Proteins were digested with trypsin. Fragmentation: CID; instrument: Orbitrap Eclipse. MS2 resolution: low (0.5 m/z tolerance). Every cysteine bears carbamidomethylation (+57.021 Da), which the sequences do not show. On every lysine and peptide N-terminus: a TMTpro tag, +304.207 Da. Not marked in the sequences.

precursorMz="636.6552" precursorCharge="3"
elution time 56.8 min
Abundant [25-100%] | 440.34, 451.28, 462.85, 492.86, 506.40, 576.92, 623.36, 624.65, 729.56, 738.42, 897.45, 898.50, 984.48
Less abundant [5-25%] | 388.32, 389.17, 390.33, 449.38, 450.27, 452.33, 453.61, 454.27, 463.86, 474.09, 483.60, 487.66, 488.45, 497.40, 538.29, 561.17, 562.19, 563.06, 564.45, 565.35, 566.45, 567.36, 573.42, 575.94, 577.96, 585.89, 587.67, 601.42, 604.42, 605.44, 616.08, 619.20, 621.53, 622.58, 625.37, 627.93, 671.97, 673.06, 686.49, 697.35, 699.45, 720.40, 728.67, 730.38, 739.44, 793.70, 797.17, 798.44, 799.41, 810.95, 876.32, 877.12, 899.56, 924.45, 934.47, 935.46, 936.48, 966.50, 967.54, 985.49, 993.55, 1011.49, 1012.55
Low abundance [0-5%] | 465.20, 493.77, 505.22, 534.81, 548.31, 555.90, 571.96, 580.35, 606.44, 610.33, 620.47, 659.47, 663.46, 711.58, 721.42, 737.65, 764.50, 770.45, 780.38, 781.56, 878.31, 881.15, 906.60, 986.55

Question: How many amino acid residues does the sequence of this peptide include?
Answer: Length: 11 residues.

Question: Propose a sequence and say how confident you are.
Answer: CMTTVSWDGDK - high, 99%

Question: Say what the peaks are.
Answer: 451.28 = y1; 566.45 = y2; 623.36 = y3; 738.42 = y4; 924.45 = y5; 462.85 = y5 2+; 1011.49 = y6; 506.40 = y6 2+; 465.20 = b1; 697.35 = b3; 798.44 = b4; 897.45 = b5; 449.38 = b5 2+; 984.48 = b6; 492.86 = b6 2+; 585.89 = b7 2+; 671.97 = b9 2+; 729.56 = b10 2+; 548.31 = y2-H2O; 780.38 = b4-H2O; 440.34 = b5-H2O 2+; 966.50 = b6-H2O; 576.92 = b7-H2O 2+; 720.40 = y4-H2O or b10-H2O 2+; 452.33 = y1 M+1; 567.36 = y2 M+1; 739.44 = y4 M+1; 799.41 = b4 M+1; 898.50 = b5 M+1; 967.54 = b6-H2O M+1; 985.49 = b6 M+1